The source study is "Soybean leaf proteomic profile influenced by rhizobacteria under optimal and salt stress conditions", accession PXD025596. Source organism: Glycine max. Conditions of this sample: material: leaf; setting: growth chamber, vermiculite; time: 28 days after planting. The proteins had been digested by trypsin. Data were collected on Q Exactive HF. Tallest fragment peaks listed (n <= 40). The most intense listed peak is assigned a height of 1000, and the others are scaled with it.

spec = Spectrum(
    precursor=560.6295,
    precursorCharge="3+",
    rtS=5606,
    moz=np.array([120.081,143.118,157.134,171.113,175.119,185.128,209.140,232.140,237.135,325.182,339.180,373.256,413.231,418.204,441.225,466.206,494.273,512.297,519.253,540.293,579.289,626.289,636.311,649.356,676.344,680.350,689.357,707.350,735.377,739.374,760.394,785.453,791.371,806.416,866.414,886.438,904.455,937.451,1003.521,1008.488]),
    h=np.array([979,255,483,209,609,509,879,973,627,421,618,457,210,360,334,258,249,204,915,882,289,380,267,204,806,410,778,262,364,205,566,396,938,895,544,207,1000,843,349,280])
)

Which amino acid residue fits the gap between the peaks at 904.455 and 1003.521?
That is a gap of 99.066, so it matches valine (V) (residue mass 99.068).

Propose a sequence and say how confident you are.
HVVFGHVIDGMDVVR
ID confidence: 0.99

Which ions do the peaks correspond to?
m/z 175.119: y1 +R
m/z 373.256: y3 +VV
m/z 676.344: y6 +GMD
m/z 791.371: y7 +D
m/z 904.455: y8 +I
m/z 1003.521: y9 +V
m/z 237.135: b2 +HV
m/z 540.293: b5 +VFG
m/z 339.180: b6(2+) +H
m/z 886.438: y8-H2O
m/z 209.140: a2
m/z 512.297: a5
m/z 441.225: internal VFGH
m/z 120.081: imm F
Probable second peptide in the scan: VDNHIGVAIAGLTADGR (3+), giving y2 232.140, y4 418.204, b4 466.206, y5 519.253, b5 579.289, b6 636.311, y7 689.357, b7 735.377, y8 760.394, b8 806.416